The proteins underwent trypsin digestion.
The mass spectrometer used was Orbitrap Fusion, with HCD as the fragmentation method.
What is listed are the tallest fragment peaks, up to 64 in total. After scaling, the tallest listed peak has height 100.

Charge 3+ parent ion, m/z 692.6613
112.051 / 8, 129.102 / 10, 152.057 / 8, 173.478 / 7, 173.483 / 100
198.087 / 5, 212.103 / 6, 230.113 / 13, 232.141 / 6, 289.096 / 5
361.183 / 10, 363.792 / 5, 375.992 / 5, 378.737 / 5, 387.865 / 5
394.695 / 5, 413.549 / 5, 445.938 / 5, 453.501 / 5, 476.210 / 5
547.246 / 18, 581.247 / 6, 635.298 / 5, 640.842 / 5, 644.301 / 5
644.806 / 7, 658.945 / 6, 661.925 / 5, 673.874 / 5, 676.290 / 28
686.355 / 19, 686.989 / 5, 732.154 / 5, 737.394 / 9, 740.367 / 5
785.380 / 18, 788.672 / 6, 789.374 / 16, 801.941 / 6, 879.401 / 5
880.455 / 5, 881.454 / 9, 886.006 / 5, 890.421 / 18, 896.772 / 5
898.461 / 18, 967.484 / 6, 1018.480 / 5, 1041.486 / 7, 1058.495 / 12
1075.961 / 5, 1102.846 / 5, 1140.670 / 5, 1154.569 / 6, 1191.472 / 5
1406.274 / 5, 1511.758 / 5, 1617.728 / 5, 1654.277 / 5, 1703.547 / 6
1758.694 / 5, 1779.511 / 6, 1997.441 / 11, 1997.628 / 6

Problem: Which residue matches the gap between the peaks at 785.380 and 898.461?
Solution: They sit 113.081 apart, and that matches leucine or isoleucine (L/I) (residue mass 113.084).

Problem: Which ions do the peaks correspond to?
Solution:
* 232.14 = y2 +GR
* 361.18 = y3 +E
* 476.21 = y4 +D
* 547.25 = y5 +A
* 676.29 = y6 +E
* 789.37 = y7 +L
* 890.42 = y8 +T
* 1018.48 = y9 +Q
* 785.38 = b7
* 898.46 = b8 +L
* 1058.50 = b9 +C[Carbamidomethyl]
* 644.30 = b11(2+) +QT
* 581.25 = y10-NH3(2+)
* 880.46 = b8-H2O
* 635.30 = b11-H2O(2+)
* 686.99 = p-NH3(3+)

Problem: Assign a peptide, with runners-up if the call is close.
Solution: IREEAGELC[Carbamidomethyl]QTLEADEGR (prob. 0.99)

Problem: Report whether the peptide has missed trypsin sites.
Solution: Number missed: 1, directly after R2.